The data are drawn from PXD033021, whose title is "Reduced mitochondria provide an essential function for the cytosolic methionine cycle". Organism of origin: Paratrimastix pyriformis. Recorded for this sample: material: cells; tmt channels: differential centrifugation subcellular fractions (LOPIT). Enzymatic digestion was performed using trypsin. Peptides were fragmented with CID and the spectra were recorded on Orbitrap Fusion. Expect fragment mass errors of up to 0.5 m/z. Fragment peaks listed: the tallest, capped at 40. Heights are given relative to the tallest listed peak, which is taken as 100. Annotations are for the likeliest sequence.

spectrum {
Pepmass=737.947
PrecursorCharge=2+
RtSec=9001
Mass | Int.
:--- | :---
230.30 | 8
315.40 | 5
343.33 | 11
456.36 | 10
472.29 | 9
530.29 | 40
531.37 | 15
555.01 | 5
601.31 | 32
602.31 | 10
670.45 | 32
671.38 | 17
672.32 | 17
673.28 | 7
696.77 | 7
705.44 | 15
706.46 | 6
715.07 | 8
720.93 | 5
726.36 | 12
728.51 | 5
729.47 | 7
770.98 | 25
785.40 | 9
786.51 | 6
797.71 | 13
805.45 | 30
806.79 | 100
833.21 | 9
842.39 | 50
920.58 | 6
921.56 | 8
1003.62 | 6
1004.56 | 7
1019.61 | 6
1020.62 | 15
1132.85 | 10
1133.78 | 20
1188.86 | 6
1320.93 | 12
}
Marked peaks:
472.29  y4
601.31  y5
805.45  y7
920.58  y8
1019.61  y9
343.33  b1
456.36  b2
670.45  b4
1003.62  b7
315.40  a1
602.31  y5 M+1
671.38  b4 M+1
Suggested sequence: [+229.1629]-ILVDGFQ[+0.9840]LALR
Assignment confidence: fairly high, 95%
Elemental formula: C66[13C]4H116N15[15N]O18
Calculated mass: 1473.8758 Da
Backbone bonds with an ion: 6 of 10
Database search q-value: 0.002
Order not fixed by the main ion series: G5-F6, L8-R11